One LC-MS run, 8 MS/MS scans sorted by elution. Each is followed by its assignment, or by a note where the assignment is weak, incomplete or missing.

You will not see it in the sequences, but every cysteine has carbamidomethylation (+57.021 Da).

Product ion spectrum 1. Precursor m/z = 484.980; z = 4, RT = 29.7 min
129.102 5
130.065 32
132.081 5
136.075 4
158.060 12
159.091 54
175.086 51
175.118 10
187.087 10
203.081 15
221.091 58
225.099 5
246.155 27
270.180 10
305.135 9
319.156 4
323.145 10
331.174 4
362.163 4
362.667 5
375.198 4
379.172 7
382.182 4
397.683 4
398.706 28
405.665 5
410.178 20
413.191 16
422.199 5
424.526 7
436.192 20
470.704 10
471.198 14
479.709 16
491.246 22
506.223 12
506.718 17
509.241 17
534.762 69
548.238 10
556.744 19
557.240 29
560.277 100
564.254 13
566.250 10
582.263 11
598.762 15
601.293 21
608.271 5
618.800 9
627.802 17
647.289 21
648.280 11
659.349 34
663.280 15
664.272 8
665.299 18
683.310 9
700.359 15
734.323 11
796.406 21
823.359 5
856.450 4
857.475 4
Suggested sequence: NAHSATTWSGQHVGGAEAR (medium)
Assignments: y1 +R = 175.118; y2 +A = 246.155; y3 +E = 375.198; y6 +GGA = 560.277; y7 +V = 659.349; y8 +H = 796.406; y8²⁺ = 398.706; y10²⁺ +GQ = 491.246; y11²⁺ +S = 534.762; y12²⁺ +W = 627.802; b3 +NAH = 323.145; b4 +S = 410.178; b6 +AT = 582.263; b7 +T = 683.310; y12-H2O²⁺ = 618.800; b3-H2O = 305.135; b6-H2O = 564.254; b7-H2O = 665.299; a4 = 382.182; internal HS = 225.099; imm W = 159.091

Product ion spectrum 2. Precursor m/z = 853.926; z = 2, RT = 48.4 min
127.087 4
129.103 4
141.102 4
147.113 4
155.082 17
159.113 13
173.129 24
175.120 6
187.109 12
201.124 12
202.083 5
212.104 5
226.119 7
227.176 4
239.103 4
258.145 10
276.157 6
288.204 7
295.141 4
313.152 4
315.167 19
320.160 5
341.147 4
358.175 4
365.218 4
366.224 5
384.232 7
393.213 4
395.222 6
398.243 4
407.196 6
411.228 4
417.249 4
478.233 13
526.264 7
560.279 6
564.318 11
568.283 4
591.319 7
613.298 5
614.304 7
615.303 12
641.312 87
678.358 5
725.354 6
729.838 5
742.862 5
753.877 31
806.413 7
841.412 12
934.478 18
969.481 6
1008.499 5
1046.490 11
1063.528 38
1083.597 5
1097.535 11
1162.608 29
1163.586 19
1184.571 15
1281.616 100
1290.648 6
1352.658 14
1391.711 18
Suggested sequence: SIGPAPSQQSYLAMEK (high)
Monoisotopic mass: 1705.8345 Da; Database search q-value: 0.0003; Stretches of unproven order: S1-I2, S10-Y11
Assignments: y1 +K = 147.113; y2 +E = 276.157; y3 +M = 407.196; y4 +A = 478.233; y5 +L = 591.319; y7 +SY = 841.412; y8 +Q = 969.481; y9 +Q = 1097.535; y10 +S = 1184.571; y11 +P = 1281.616; y11²⁺ = 641.312; y12 +A = 1352.658; y13²⁺ +P = 725.354; y14²⁺ +G = 753.877; b2 +SI = 201.124; b3 +G = 258.145; y1-H2O = 129.103; a2 = 173.129; internal GP-CO = 127.087; internal GP = 155.082; internal GPA = 226.119; internal PSQ-H2O = 295.141; internal PSQ = 313.152

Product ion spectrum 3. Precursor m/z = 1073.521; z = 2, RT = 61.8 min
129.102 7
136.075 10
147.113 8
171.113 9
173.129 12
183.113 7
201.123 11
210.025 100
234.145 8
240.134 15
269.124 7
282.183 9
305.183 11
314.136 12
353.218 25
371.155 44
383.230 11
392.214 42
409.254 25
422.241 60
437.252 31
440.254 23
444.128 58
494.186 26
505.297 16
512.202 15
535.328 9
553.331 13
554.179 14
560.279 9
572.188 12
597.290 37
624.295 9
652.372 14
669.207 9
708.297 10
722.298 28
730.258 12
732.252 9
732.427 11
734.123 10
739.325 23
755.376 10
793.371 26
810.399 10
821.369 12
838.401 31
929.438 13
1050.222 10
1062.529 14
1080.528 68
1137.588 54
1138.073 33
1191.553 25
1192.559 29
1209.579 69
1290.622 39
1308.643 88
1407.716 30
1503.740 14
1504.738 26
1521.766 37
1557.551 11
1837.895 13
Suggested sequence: LGEDN(-nh3)INVVEGNEQFISASK (medium)
Assignments: y1 +K = 147.113; y2 +S = 234.145; y3 +A = 305.183; y4 +S = 392.214; y5 +I = 505.297; y6 +F = 652.372; y10 = 1080.528; y11 +E = 1209.579; y12 +V = 1308.643; y13 +V = 1407.716; y14 +N = 1521.766; b2 +LG = 171.113; b5 +EDN(-nh3) = 512.202; b7 +IN = 739.325; b8 +V = 838.401; y1-H2O = 129.102; y10-H2O = 1062.529; y11-H2O = 1191.553; y11-NH3 = 1192.559; y12-H2O = 1290.622; y14-H2O = 1503.740; y14-NH3 = 1504.738; b5-H2O = 494.186; b7-NH3 = 722.298; b8-NH3 = 821.369; a8 = 810.399; internal IS-CO = 173.129; internal IS-H2O = 183.113; internal IS = 201.123

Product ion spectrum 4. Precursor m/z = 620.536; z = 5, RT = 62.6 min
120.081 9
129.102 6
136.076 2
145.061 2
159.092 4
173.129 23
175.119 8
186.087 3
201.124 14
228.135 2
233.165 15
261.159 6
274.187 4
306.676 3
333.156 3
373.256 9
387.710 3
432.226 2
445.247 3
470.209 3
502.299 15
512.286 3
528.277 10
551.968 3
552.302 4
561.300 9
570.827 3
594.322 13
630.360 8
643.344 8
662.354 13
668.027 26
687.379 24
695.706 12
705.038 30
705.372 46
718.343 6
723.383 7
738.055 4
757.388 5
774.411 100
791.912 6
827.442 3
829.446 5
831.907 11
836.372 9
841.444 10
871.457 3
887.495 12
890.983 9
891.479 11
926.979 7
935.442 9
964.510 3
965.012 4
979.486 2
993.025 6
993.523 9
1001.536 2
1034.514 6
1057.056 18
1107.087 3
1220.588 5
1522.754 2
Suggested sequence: FITTKPTPHLDGHHVVFGQVISGQEVVR (high)
Monoisotopic mass: 3097.6461 Da; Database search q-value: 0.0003; Stretches of unproven order: F1-I2, T3-P8, L10-H13
Assignments: y1 +R = 175.119; y2 +V = 274.187; y3 +V = 373.256; y4 +E = 502.299; y5 +Q = 630.360; y6 +G = 687.379; y7 +S = 774.411; y7²⁺ = 387.710; y8 +I = 887.495; y15³⁺ = 551.968; y20²⁺ = 1107.087; b2 +FI = 261.159; b9²⁺ = 512.286; b13²⁺ = 723.383; b14²⁺ +H = 791.912; b14³⁺ = 528.277; b15²⁺ +V = 841.444; b15³⁺ = 561.300; b16²⁺ +V = 890.983; b16³⁺ = 594.322; b17²⁺ +F = 964.510; b17³⁺ = 643.344; b18²⁺ +G = 993.025; b18³⁺ = 662.354; b19²⁺ +Q = 1057.056; b19³⁺ = 705.038; b20³⁺ +V = 738.055; y5-H2O²⁺ = 306.676; y7-NH3 = 757.388; b4-H2O = 445.247; a2 = 233.165; internal SG = 145.061; internal IS-CO = 173.129; internal GQ = 186.087; internal IS = 201.124; internal QV = 228.135; internal FGQ = 333.156; internal VFGQ = 432.226; imm F = 120.081; y15³⁺ 13C = 552.302; b19³⁺ 13C = 705.372; b16²⁺ 13C = 891.479; b17²⁺ 13C = 965.012; b18²⁺ 13C = 993.523

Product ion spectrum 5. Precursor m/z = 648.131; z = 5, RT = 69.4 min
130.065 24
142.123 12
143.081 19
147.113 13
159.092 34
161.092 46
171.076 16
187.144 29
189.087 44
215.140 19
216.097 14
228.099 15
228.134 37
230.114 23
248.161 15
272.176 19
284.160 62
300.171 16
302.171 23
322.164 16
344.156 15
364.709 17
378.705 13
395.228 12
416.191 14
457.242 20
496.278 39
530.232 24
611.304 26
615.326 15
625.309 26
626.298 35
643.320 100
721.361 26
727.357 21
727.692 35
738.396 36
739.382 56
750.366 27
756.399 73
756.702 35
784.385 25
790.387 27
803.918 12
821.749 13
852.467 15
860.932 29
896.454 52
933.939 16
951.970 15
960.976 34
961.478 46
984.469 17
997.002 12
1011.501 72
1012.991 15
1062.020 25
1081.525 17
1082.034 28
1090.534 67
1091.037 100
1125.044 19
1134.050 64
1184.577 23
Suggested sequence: INTQWLLTSGTTEANAW(ox)KSTLVGHDTFTK (low); or INTQWLLTSGTTEANAWKSTLVGH(ox)DTFTK (very low)
Assignments (best match): y1 +K = 147.113; y2 +T = 248.161; y3 +F = 395.228; y4 +T = 496.278; y5 +D = 611.304; y14²⁺ = 803.918; y15²⁺ +N = 860.932; y16²⁺ +A = 896.454; y17²⁺ +E = 960.976; y18²⁺ +T = 1011.501; y19²⁺ +T = 1062.020; y20²⁺ +G = 1090.534; y20³⁺ = 727.357; y21²⁺ +S = 1134.050; y22²⁺ +T = 1184.577; b2 +IN = 228.134; b4 +TQ = 457.242; b5 +W = 643.320; b6 +L = 756.399; y17-H2O²⁺ = 951.970; y20-H2O²⁺ = 1081.525; y21-H2O²⁺ = 1125.044; b5-H2O = 625.309; b5-NH3 = 626.298; b6-H2O = 738.396; b6-NH3 = 739.382; b7-NH3 = 852.467; a5 = 615.326; internal TS-CO = 161.092; internal TS-H2O = 171.076; internal LT-CO = 187.144; internal TS = 189.087; internal LT = 215.140; internal NT = 216.097; internal TQ = 230.114; internal WL-CO = 272.176; internal LTS-H2O = 284.160; internal WL = 300.171; internal LTS = 302.171; internal NTQ = 344.156; internal TQW = 416.191; internal NTQW = 530.232; imm W = 159.092; y20³⁺ 13C = 727.692; y17²⁺ 13C = 961.478; y20-H2O²⁺ 13C = 1082.034; y20²⁺ 13C = 1091.037

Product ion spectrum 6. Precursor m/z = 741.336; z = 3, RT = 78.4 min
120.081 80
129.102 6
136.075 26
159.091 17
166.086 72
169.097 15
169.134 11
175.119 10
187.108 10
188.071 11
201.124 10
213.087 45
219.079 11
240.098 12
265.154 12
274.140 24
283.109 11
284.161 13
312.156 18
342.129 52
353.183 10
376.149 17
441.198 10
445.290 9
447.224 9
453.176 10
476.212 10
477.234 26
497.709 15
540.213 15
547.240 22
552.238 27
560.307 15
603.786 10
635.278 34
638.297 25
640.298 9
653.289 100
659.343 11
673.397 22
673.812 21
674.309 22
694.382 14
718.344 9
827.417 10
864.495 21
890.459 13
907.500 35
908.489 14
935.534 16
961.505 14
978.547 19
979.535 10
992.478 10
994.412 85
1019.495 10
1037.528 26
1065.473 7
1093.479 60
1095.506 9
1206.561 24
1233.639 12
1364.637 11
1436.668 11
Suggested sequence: HGEEVTPEDVLSAAM(ox)YPDVF (high)
Monoisotopic mass: 2220.9885 Da; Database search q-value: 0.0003; Stretches of unproven order: H1-E4, P7-D9, S12-A13, P17-D18
Assignments: y1 +F = 166.086; y2 +V = 265.154; y4 +PD = 477.234; y5 +Y = 640.298; b4 = 453.176; b5 +V = 552.238; b6 +T = 653.289; b9 +PED = 994.412; b9²⁺ = 497.709; b10 +V = 1093.479; b10²⁺ = 547.240; b11 +L = 1206.561; b11²⁺ = 603.786; b13 +SA = 1364.637; b14²⁺ +A = 718.344; b6-H2O = 635.278; b12-H2O²⁺ = 638.297; b13-H2O²⁺ = 673.812; internal VT = 201.124; internal PD = 213.087; internal AM(ox) = 219.079; internal PDV = 312.156; internal PED = 342.129; internal YPD = 376.149; internal PEDV = 441.198; imm F = 120.081; imm Y = 136.075; b13-H2O²⁺ 13C = 674.309

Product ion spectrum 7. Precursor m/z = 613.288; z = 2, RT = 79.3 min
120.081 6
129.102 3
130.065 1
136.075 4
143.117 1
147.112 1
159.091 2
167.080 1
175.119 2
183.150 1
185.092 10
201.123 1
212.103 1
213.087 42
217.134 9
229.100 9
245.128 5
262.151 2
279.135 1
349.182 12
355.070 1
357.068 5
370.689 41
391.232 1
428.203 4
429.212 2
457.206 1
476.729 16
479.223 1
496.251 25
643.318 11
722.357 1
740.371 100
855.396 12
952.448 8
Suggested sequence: CLPDPFFSSR (high)
Monoisotopic mass: 1224.5597 Da; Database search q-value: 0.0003; Stretches of unproven order: C1-L2
Assignments: y1 +R = 175.119; y2 +S = 262.151; y3 +S = 349.182; y4 +F = 496.251; y5 +F = 643.318; y6 +P = 740.371; y6²⁺ = 370.689; y7 +D = 855.396; y7²⁺ = 428.203; y8 +P = 952.448; y8²⁺ = 476.729; y4-NH3 = 479.223; y6-H2O = 722.357; internal PD-CO = 185.092; internal PD = 213.087; internal PF-CO = 217.134; internal PF = 245.128; internal PDPF = 457.206; imm F = 120.081

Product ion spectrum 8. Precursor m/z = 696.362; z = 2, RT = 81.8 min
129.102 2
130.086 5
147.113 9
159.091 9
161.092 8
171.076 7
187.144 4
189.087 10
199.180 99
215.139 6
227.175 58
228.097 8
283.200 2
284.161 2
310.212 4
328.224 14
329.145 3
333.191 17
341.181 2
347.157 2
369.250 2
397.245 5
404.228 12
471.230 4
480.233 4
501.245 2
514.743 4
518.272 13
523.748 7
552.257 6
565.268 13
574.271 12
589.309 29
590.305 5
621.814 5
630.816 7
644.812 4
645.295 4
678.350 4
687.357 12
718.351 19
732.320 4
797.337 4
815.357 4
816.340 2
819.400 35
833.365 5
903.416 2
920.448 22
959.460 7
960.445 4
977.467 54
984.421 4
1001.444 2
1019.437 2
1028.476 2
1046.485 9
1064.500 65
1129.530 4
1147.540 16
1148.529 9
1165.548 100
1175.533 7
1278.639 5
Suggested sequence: LLTSGTTEANAWK (high)
Monoisotopic mass: 1390.7092 Da; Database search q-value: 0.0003; Stretches of unproven order: none
Assignments: y1 +K = 147.113; y2 +W = 333.191; y3 +A = 404.228; y4 +N = 518.272; y5 +A = 589.309; y6 +E = 718.351; y7 +T = 819.400; y8 +T = 920.448; y9 +G = 977.467; y10 +S = 1064.500; y11 +T = 1165.548; y12 +L = 1278.639; b2 +LL = 227.175; b3 +T = 328.224; y1-H2O = 129.102; y1-NH3 = 130.086; y4-NH3 = 501.245; y8-NH3 = 903.416; y9-H2O = 959.460; y9-NH3 = 960.445; y9-H2O²⁺ = 480.233; y10-H2O = 1046.485; y10-H2O²⁺ = 523.748; y11-H2O = 1147.540; y11-NH3 = 1148.529; y11-H2O²⁺ = 574.271; y12-H2O²⁺ = 630.816; b3-H2O = 310.212; b4-H2O = 397.245; a2 = 199.180; p-H2O²⁺ = 687.357; internal TS-CO = 161.092; internal TS-H2O = 171.076; internal LT-CO = 187.144; internal TS = 189.087; internal LT = 215.139; internal TSGT = 347.157; imm W = 159.091

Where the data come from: The sample originates from Mus musculus. The study maps the proximity interactome of EML1, a gene linked to subcortical heterotopia, and how it changes with the heterotopia-associated T243A mutation. Neuro2A cells expressing BioID-tagged wild-type EML1 or EML1 T243A, or untransfected control cells, were labelled with biotin, and biotinylated proteins were enriched on streptavidin and identified by LC-MS/MS in three independent sets. Peptides were produced with trypsin as the protease. The instrument was Q Exactive, and the fragmentation method was HCD.